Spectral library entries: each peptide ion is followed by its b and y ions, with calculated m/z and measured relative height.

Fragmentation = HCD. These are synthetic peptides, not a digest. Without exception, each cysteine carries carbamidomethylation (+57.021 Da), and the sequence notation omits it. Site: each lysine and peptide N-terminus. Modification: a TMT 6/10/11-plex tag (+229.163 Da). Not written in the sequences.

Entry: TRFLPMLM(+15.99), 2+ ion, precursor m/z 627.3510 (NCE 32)
544.828, int 100 b7 2+
488.286, int 64 b6 2+
975.565, int 45 b6
166.053, int 38 y1
747.471, int 25 b4
279.137, int 24 y2
1088.649, int 24 b7
507.231, int 21 y4
422.766, int 18 b5 2+
374.239, int 9 b4 2+
634.387, int 5 b3
487.319, int 3 b2
844.524, int 3 b5
410.178, int 2 y3

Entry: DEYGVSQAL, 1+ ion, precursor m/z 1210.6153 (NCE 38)
694.325, int 100 b4
474.240, int 76 b2
345.197, int 51 b1
637.303, int 44 b3
793.393, int 33 b5
880.425, int 19 b6
1008.484, int 12 b7
1079.521, int 4 b8
132.102, int 1 y1
203.139, int 1 y2

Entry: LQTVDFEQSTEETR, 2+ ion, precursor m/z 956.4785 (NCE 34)
786.456, int 100 b5
343.254, int 80 b1
1126.501, int 65 y9
276.167, int 63 y2
175.119, int 53 y1
572.361, int 41 b3
471.313, int 40 b2
1569.703, int 32 y13
1062.567, int 30 b7
671.429, int 25 b4
933.524, int 23 b6
1241.528, int 23 y10
850.390, int 22 y7
405.209, int 20 y3
1441.644, int 18 y12
1340.596, int 17 y11
722.332, int 13 y6
979.433, int 12 y8
1737.838, int 12 b13
1190.625, int 11 b8
1636.790, int 10 b12

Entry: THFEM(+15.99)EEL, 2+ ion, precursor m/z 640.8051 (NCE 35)
372.698, int 100 b4 2+
446.215, int 82 b5 2+
468.277, int 76 b2
744.388, int 53 b4
510.737, int 42 b6 2+
615.345, int 33 b3
132.102, int 15 y1
331.218, int 14 b1
575.258, int 14 b7 2+
891.423, int 4 b5

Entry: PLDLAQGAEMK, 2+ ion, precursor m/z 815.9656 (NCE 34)
555.334, int 100 b3
376.276, int 55 y1
507.316, int 26 y2
668.418, int 25 b4
764.417, int 25 y5
1076.597, int 25 y8
739.455, int 24 b5
963.513, int 18 y7
440.307, int 17 b2
867.514, int 17 b6
892.476, int 13 y6
636.359, int 11 y3
1124.615, int 9 b9
707.396, int 7 y4
995.572, int 7 b8
1191.624, int 7 y9
924.535, int 6 b7
1255.655, int 4 b10
1304.708, int 3 y10
327.223, int 2 b1

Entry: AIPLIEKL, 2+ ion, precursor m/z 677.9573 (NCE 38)
414.291, int 100 b2
941.623, int 98 y6
301.207, int 96 b1
489.360, int 20 y2
618.402, int 20 y3
731.486, int 15 y4
612.410, int 11 b7 2+
624.428, int 11 b4
1054.707, int 10 y7
737.512, int 8 b5
866.555, int 6 b6
844.570, int 5 y5
471.315, int 3 y6 2+
511.344, int 2 b3
527.857, int 1 y7 2+